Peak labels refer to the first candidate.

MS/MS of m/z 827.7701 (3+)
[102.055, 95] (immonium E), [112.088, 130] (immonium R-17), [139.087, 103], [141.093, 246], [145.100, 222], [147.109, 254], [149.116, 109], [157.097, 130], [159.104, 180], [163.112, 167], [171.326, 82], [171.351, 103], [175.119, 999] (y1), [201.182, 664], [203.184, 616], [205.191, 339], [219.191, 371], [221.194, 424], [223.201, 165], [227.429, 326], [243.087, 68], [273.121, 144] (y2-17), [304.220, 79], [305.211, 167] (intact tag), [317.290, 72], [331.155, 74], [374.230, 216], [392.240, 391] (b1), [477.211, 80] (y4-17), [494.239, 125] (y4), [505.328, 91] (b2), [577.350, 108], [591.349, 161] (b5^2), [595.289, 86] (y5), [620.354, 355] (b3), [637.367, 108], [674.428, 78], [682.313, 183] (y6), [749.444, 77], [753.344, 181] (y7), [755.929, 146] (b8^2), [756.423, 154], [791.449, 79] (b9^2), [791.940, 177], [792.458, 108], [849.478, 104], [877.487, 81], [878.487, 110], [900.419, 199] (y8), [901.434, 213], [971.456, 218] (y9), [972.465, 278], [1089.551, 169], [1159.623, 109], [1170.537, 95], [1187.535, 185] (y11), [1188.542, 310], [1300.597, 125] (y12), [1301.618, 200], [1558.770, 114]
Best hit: (+304.21)-SLDK(+304.21)EISEAFASTGFDR (prob. 99%)
Molecular formula: C95[13C]14H173N27[15N]2O36
Theoretical neutral mass: 2480.3008 Da
Error: -5.0 ppm
Explained intensity: 35%
Bonds covered: 12 of 16
Order taken from the database: K4-E5, S7-E8, G14-D16

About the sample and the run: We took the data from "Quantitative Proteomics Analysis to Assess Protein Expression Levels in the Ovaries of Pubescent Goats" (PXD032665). Origin (species): Capra hircus. Peptides were generated by digestion with trypsin. Run on Q Exactive HF.